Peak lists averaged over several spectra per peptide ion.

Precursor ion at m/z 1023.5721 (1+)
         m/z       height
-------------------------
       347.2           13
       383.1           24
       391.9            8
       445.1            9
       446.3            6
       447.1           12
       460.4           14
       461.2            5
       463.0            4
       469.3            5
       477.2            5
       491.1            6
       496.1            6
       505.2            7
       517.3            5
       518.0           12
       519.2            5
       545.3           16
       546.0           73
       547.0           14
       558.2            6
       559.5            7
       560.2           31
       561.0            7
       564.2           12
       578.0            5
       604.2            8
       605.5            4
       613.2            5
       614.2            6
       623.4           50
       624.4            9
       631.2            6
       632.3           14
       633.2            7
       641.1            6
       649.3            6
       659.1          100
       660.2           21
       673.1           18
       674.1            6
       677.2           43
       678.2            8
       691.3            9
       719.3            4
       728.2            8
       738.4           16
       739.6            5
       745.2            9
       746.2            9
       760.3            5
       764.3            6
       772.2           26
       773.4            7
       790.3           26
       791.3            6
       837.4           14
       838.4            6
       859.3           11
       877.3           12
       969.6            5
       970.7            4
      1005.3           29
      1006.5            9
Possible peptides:
* SVVDYLISK - almost certain
Elemental formula: C47H78N10O15 | Calculated monoisotopic mass: 1022.5648 Da | Intensity explained: 56% | Cleavages seen: 7 of 8 | Protein match: Outer membrane protein A (ompA, P0A910) | Position in protein: 280-288 | Species: Escherichia coli | Residues the ladder does not order: S1-V2
What each peak is:
* 659.1 = b6-H2O
* 546.0 = b5-H2O
* 623.4 = y5
* 677.2 = b6
* 790.3 = b7
* 383.1 = b4-H2O
* 660.2 = b6-H2O 13C
* 738.4 = y6
* 460.4 = y4
* 837.4 = y7
* 547.0 = b5-H2O 13C
* 347.2 = y3
* 564.2 = b5
* 877.3 = b8
* 859.3 = b8-H2O
* 624.4 = y5 13C
* 678.2 = b6 13C
* 791.3 = b7 13C
* 838.4 = y7 13C
* 461.2 = y4 13C
* 739.6 = y6 13C

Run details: Source organism: Escherichia coli. Peptide fragmentation: CID. Low-resolution MS/MS; allow 0.5 m/z on fragment masses.